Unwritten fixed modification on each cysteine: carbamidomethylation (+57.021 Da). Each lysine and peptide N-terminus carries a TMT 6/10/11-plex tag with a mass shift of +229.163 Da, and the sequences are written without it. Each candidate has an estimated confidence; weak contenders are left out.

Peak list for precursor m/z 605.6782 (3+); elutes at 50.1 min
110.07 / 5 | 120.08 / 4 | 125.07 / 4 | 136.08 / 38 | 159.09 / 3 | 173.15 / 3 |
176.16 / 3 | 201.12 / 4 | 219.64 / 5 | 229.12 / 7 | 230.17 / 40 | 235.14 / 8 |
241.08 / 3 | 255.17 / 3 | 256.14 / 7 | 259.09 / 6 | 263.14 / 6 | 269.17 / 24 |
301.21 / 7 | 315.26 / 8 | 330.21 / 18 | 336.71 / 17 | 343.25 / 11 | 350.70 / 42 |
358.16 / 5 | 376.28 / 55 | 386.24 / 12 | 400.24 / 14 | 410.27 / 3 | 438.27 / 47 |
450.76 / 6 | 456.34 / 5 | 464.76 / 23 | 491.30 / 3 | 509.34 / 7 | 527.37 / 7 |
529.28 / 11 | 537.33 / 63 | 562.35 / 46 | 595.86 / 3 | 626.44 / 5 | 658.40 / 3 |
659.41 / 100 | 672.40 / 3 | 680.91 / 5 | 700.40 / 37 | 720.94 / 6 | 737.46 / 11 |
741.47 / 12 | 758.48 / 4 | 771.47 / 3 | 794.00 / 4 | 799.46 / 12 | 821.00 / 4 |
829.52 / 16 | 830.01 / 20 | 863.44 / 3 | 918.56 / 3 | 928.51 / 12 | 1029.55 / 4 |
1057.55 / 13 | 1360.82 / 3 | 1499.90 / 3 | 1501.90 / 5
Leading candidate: AHVYVEEVPWK
ID confidence: 0.99
PTMs: only the fixed ones; Precursor mass error: -0.3 ppm; Bond coverage: 10 of 10; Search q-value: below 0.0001; Protein: Uricase (Uox, P25688); Residues: 108-118; Measured neutral mass: 1814.013 Da; Stretches of unproven order: none
What each peak is:
110.07 / 5 [Imm-H] | 120.08 / 4 [?] | 125.07 / 4 [?] | 136.08 / 38 [Imm-Y] | 159.09 / 3 [Imm-W] | 173.15 / 3 [?] |
176.16 / 3 [?] | 201.12 / 4 [int. VE-CO] | 219.64 / 5 [b2 2+] | 229.12 / 7 [int. VE] | 230.17 / 40 [intact tag] | 235.14 / 8 [int. VY-CO] |
241.08 / 3 [int. EE-H2O] | 255.17 / 3 [?] | 256.14 / 7 [?] | 259.09 / 6 [int. EE] | 263.14 / 6 [int. VY] | 269.17 / 24 [b3 2+] |
301.21 / 7 [b1] | 315.26 / 8 [?] | 330.21 / 18 [y3 2+] | 336.71 / 17 [?] | 343.25 / 11 [?] | 350.70 / 42 [b4 2+] |
358.16 / 5 [int. VEE] | 376.28 / 55 [y1] | 386.24 / 12 [?] | 400.24 / 14 [b5 2+] | 410.27 / 3 [a2] | 438.27 / 47 [b2] |
450.76 / 6 [?] | 456.34 / 5 [?] | 464.76 / 23 [b6 2+] | 491.30 / 3 [?] | 509.34 / 7 [a3] | 527.37 / 7 [?] |
529.28 / 11 [b7 2+] | 537.33 / 63 [b3] | 562.35 / 46 [y2] | 595.86 / 3 [?] | 626.44 / 5 [?] | 658.40 / 3 [?] |
659.41 / 100 [y3] | 672.40 / 3 [a4] | 680.91 / 5 [?] | 700.40 / 37 [b4] | 720.94 / 6 [?] | 737.46 / 11 [?] |
741.47 / 12 [?] | 758.48 / 4 [y4] | 771.47 / 3 [a5] | 794.00 / 4 [?] | 799.46 / 12 [b5] | 821.00 / 4 [?] |
829.52 / 16 [?] | 830.01 / 20 [?] | 863.44 / 3 [?] | 918.56 / 3 [?] | 928.51 / 12 [b6] | 1029.55 / 4 [a7] |
1057.55 / 13 [b7] | 1360.82 / 3 [?] | 1499.90 / 3 [?] | 1501.90 / 5 [?]

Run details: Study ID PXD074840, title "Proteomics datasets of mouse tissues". Species of origin: Mus musculus. The protease here was trypsin. Data were collected with HCD fragmentation on Orbitrap Exploris 240.